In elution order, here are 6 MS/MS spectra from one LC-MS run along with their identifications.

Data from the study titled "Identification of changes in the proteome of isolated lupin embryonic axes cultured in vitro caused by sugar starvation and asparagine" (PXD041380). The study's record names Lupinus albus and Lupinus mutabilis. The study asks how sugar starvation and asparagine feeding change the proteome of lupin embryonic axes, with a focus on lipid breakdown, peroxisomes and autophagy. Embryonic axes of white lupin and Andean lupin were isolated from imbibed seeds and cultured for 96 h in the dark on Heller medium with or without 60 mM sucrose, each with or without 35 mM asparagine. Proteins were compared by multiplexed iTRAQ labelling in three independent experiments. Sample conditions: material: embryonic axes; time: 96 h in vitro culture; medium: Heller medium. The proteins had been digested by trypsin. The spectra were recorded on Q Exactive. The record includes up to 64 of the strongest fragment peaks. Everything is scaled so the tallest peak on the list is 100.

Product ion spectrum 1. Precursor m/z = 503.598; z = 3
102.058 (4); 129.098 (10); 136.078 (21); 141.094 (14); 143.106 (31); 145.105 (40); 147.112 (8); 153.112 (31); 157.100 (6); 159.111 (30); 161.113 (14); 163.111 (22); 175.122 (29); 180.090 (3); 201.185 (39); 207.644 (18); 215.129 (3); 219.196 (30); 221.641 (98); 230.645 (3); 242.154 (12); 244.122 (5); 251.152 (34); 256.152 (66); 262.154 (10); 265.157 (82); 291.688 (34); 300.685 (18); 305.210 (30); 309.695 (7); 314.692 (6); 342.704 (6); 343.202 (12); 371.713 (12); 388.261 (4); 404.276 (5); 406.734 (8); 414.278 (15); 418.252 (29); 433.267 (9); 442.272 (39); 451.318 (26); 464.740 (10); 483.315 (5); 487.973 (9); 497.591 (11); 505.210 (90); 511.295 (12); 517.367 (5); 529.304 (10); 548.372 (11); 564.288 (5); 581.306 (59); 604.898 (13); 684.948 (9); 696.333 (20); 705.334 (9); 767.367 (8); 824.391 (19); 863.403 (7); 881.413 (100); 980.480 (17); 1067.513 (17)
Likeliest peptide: (itraq8)-HSVGGADYGSVR
Confidence in the match: confident, 99%
Alternatives: -
Stretches of unproven order: Y8-V11
What each peak is:
136.078 Y immonium
175.122 y1
221.641 b1++
256.152 b2-H2O++
265.157 b2++
314.692 b3++
343.202 b4++
371.713 b5++
414.278 a1
442.272 b1
464.740 b7++
497.591 parent-H2O+++
511.295 b2-H2O
529.304 b2
564.288 y5-NH3
581.306 y5
696.333 y6
767.367 y7
824.391 y8
863.403 y9-H2O
881.413 y9
980.480 y10
1067.513 y11

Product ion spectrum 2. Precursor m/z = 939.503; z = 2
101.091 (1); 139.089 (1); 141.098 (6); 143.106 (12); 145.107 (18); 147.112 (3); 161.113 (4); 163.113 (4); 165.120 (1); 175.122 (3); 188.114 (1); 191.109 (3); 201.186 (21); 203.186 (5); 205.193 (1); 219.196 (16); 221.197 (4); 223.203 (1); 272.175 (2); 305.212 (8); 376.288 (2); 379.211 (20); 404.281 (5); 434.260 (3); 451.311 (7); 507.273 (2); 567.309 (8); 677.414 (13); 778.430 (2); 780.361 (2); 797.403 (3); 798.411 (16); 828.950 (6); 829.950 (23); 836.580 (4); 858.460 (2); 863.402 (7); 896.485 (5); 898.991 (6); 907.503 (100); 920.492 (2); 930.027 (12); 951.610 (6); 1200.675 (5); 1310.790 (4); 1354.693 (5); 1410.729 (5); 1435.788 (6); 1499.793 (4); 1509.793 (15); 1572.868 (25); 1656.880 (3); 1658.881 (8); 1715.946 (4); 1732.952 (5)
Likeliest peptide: (itraq8)-VK(itraq8)DM(ox)SQADFGR
Confidence in the match: probable, 90%
Alternatives: -
Stretches of unproven order: S5-D8, F9-G10
What each peak is:
175.122 y1
305.212 intact tag
376.288 a1
379.211 y3
404.281 b1
780.361 y7
836.580 b2
863.402 y8-CH4SO
907.503 parent-CH4SO++
951.610 b3
1410.729 y10-CH4SO
1499.793 b8

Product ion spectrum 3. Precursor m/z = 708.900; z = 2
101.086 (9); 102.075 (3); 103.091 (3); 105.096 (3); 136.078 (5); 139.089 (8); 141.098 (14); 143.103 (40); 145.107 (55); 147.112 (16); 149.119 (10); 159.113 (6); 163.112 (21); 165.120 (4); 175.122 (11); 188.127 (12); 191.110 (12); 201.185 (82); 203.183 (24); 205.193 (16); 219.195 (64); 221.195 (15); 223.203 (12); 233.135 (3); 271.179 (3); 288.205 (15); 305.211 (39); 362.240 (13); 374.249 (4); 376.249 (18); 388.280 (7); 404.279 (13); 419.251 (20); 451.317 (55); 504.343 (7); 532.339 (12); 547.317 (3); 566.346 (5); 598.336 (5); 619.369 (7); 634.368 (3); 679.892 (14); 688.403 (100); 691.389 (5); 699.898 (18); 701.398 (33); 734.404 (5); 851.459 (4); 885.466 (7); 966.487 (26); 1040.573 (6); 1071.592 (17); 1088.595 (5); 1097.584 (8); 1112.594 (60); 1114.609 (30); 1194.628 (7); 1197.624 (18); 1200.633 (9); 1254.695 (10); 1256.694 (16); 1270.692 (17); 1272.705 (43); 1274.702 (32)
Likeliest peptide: (itraq8)-GGLSTMDK(itraq8)
Confidence in the match: probable, 90%
Alternatives: -
Stretches of unproven order: G1-G2, T5-M6
What each peak is:
305.211 intact tag
419.251 b2
451.317 y1
504.343 a3
532.339 b3
566.346 y2
619.369 b4
699.898 parent-H2O++
851.459 b6
885.466 y5
966.487 b7

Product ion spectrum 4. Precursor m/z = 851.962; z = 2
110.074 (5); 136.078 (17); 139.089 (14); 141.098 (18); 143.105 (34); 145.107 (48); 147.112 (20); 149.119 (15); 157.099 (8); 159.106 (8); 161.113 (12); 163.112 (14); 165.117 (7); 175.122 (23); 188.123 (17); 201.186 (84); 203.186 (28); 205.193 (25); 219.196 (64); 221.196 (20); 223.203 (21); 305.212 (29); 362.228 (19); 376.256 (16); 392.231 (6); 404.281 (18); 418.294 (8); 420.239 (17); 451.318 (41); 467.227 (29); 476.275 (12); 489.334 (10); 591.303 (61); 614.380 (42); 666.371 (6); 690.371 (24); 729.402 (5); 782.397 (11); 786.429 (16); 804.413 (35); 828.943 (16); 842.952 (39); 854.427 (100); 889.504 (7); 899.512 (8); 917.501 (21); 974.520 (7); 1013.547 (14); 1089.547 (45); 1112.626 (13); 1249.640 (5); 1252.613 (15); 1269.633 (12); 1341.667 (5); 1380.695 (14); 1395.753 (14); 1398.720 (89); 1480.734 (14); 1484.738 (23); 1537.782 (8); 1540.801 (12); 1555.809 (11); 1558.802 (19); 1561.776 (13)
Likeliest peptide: (itraq8)-GNDVNLGDYK(itraq8)
Confidence in the match: confident, 99%
Alternatives: -
Stretches of unproven order: G1-N2
What each peak is:
305.212 intact tag
451.318 y1
476.275 b2
591.303 b3
614.380 y2
690.371 b4
729.402 y3
786.429 y4
804.413 b5
842.952 parent-H2O++
889.504 a6
899.512 y5
917.501 b6
974.520 b7
1013.547 y6
1089.547 b8
1112.626 y7
1252.613 b9

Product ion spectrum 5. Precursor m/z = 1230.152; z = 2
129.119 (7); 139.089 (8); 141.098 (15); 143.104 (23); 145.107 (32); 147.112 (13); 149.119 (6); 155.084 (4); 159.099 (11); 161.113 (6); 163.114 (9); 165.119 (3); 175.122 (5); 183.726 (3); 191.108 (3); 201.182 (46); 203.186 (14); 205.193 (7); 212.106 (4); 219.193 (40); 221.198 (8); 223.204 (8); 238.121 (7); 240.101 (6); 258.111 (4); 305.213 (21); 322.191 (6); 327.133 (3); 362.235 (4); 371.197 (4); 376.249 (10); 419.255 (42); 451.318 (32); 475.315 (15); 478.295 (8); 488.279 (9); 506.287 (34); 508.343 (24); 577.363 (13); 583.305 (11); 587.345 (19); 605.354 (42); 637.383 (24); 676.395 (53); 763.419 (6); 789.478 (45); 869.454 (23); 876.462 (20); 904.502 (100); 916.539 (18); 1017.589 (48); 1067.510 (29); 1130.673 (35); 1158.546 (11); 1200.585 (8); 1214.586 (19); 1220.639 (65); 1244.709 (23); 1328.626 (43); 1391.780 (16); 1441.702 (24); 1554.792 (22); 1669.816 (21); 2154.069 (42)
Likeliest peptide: (itraq8)-NSVALDIINFGEEDEGK(itraq8) isolated at M+1
Confidence in the match: probable, 90%
Alternatives: -
Stretches of unproven order: G11-D14
What each peak is:
305.213 intact tag
419.255 b1
451.318 y1
478.295 a2
488.279 b2-H2O
506.287 b2
508.343 y2
577.363 a3
587.345 b3-H2O
605.354 b3
637.383 y3
676.395 b4
789.478 b5
904.502 b6
1017.589 b7
1067.510 y7
1130.673 b8
1214.586 y8
1220.639 parent-H2O++
1244.709 b9
1328.626 y9
1391.780 b10
1441.702 y10
1554.792 y11
1669.816 y12

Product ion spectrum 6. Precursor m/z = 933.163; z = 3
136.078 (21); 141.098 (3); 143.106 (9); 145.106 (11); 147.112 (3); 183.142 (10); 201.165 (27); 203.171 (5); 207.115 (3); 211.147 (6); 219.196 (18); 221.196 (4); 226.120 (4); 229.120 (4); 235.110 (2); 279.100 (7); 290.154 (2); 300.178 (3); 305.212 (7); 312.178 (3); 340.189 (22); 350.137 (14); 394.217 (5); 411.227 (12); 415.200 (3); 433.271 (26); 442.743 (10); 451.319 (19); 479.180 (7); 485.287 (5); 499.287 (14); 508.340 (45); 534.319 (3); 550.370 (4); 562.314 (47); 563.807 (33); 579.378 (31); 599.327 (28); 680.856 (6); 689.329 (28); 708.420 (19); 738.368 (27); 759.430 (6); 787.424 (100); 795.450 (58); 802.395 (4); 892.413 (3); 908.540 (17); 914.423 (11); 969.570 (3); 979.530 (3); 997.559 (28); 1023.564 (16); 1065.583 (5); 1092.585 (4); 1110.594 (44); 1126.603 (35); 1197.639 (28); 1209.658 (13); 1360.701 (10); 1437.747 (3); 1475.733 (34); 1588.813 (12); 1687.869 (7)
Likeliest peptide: (itraq8)-QEPQPLEAYDLVSDLSEAGK(itraq8)
Confidence in the match: confident, 99%
Alternatives: -
Stretches of unproven order: P3-Q4, P5-L6
What each peak is:
136.078 Y immonium
226.120 internal PQ
229.120 internal DL
305.212 intact tag
340.189 internal PLE
350.137 internal AYD
433.271 b1
451.319 y1
479.180 internal EAYD
508.340 y2
534.319 a2
562.314 b2
579.378 y3
708.420 y4
759.430 a4
787.424 b4
795.450 y5
908.540 y6
969.570 a6
997.559 b6
1023.564 y7
1092.585 y8-H2O
1110.594 y8
1126.603 b7
1197.639 b8
1209.658 y9
1360.701 b9
1475.733 b10
1588.813 b11
1687.869 b12